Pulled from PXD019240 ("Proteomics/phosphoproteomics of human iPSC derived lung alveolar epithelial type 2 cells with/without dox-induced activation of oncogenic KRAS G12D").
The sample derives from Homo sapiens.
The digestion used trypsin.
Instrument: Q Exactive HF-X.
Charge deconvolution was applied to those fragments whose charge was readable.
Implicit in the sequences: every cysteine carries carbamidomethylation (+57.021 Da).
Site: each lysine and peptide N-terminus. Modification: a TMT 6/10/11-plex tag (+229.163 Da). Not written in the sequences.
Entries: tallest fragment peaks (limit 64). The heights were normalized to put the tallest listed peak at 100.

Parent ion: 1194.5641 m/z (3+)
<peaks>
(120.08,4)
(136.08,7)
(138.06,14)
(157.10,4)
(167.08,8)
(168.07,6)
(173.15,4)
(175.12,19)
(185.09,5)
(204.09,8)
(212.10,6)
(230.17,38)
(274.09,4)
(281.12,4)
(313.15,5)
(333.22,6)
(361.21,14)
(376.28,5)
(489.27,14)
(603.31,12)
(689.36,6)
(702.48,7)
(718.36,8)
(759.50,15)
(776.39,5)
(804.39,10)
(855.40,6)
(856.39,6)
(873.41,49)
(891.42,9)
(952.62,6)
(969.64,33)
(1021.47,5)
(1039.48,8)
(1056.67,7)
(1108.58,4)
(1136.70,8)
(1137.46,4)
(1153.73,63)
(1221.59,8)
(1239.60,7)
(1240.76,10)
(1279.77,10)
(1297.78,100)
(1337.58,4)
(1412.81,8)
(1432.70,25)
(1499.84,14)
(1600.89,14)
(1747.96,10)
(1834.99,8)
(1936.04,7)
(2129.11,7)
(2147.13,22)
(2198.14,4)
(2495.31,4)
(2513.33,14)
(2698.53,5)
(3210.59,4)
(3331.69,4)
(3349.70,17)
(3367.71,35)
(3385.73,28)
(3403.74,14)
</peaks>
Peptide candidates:
* MQNNSS[+79.9663]PSIS[+79.9663]PNTSFTSDGSPSPLGGIKR	0.85
* MQNNSSPS[+79.9663]IS[+79.9663]PNTSFTSDGSPSPLGGIKR	0.05
Mods: phosphorylation on S6 and phosphorylation on S10 | Source protein: 5'-3' exoribonuclease 2 (XRN2, Q9H0D6) | Protein's organism: Homo sapiens | Stretches of unproven order: N4-S5, S6-S10, P11-N12, P23-L24, G26-K28
Fragment matches, assuming the first:
ion	m/z
y1 +R	175.12
y4 +GIK	702.48
y5 +G	759.50
y7 +PL	969.64
y8 +S	1056.67
y9 +P	1153.73
y10 +S	1240.76
y11 +G	1297.78
y12 +D	1412.81
y13 +S	1499.84
y14 +T	1600.89
y15 +F	1747.96
y16 +S	1834.99
y17 +T	1936.04
y19 +PN	2147.13
b1 +M	361.21
b2 +Q	489.27
b3 +N	603.31
b5 +NS	804.39
y7-17	952.62
y9-17	1136.70
y11-18	1279.77
y19-18	2129.11
y20-98^2	1108.58
y23-98	2513.33
b6-98	873.41
b8-18	1137.46
b10-98	1337.58
a1	333.22
a5	776.39
internal PS-28	157.10
internal PS-18	167.08
internal PS	185.09
internal PN	212.10
internal PNT	313.15
imm(F)	120.08
tag ion	230.17